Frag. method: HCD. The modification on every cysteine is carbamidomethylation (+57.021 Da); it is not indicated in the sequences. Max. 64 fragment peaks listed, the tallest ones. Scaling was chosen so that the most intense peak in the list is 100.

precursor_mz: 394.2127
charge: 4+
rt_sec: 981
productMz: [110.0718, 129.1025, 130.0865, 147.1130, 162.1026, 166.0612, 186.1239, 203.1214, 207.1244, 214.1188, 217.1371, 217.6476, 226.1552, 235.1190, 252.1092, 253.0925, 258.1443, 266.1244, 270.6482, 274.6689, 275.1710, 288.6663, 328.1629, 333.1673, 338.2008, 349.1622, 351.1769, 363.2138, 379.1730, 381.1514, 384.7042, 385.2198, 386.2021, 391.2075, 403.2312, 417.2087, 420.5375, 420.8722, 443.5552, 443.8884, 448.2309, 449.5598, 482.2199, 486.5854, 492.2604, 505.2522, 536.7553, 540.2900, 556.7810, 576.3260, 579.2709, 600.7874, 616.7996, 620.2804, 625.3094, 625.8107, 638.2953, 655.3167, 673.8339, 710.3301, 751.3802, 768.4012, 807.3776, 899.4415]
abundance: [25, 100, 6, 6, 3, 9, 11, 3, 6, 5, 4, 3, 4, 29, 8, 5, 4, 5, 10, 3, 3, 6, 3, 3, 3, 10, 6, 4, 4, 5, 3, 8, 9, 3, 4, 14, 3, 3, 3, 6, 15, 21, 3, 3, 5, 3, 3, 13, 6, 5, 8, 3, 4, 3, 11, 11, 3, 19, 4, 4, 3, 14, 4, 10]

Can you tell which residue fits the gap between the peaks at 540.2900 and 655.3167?
For a gap of 115.0267, the match is aspartate (D), with residue mass 115.0269.

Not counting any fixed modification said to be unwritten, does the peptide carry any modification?
None to report.

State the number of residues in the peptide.
It contains 13 residues.

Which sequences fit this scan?
VKPHNVMIDHQQK
Est. probability: 0.99

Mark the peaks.
mz,ion
110.0718,immonium H
129.1025,y1-H2O
130.0865,y1-NH3
147.1130,y1
186.1239,internal NV-CO
207.1244,internal PH-CO
214.1188,internal NV
226.1552,internal KP
235.1190,internal PH
252.1092,internal HN
253.0925,internal DH
258.1443,y2-NH3
266.1244,internal HQ
270.6482,y4²⁺
275.1710,y2
288.6663,b5²⁺
328.1629,y5²⁺
338.2008,b6²⁺
349.1622,internal PHN
351.1769,internal HNV
363.2138,internal KPH
381.1514,internal DHQ
384.7042,y6²⁺
385.2198,y3-H2O
386.2021,y3-NH3
391.2075,b10³⁺
403.2312,y3
417.2087,y10³⁺
448.2309,internal PHNV
449.5598,y11³⁺
482.2199,internal HNVM
492.2604,y12³⁺
540.2900,y4
556.7810,y9²⁺
576.3260,b5
579.2709,internal PHNVM
616.7996,y10-NH3²⁺
625.3094,y10²⁺
625.8107,y10²⁺ M+1
638.2953,y5-NH3
655.3167,y5
673.8339,y11²⁺
751.3802,y6-NH3
768.4012,y6
899.4415,y7

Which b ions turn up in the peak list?
b5, b6 and b10.

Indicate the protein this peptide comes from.
Casein kinase II subunit alpha' (CSNK2A2, P19784), residues 158 to 170.